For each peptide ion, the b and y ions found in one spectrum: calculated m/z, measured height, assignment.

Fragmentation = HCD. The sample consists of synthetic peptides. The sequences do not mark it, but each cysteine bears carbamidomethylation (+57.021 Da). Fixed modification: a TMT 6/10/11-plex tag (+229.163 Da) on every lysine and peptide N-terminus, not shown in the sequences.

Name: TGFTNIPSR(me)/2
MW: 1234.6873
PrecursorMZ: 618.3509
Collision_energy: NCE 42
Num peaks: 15
189.135 61 y1
276.167 2 y2
331.218 19 b1
373.219 27 y3
388.239 17 b2
486.303 9 y4
535.308 23 b3
600.346 8 y5
636.355 26 b4
701.394 10 y6
750.398 100 b5
848.462 4 y7
863.482 21 b6
905.484 17 y8
1047.567 2 b8

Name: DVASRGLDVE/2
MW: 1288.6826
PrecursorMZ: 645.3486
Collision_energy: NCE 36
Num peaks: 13
148.060 4 y1
247.129 4 y2
345.197 12 b1
379.722 9 b5++
408.232 2 b6++
444.266 4 b2
464.774 3 b7++
515.303 5 b3
522.288 100 b8++
571.822 6 b9++
602.335 2 b4
846.432 2 y8
945.500 4 y9

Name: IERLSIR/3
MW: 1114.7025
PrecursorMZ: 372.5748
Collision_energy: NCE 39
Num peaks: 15
175.119 100 y1
288.203 20 y2
314.703 45 b3++
322.714 29 y5++
343.254 58 b1
371.245 8 b4++
375.235 88 y3
387.235 26 y6++
414.761 40 b5++
471.303 25 b6++
472.297 53 b2
488.319 52 y4
628.398 4 b3
773.463 1 y6
828.514 2 b5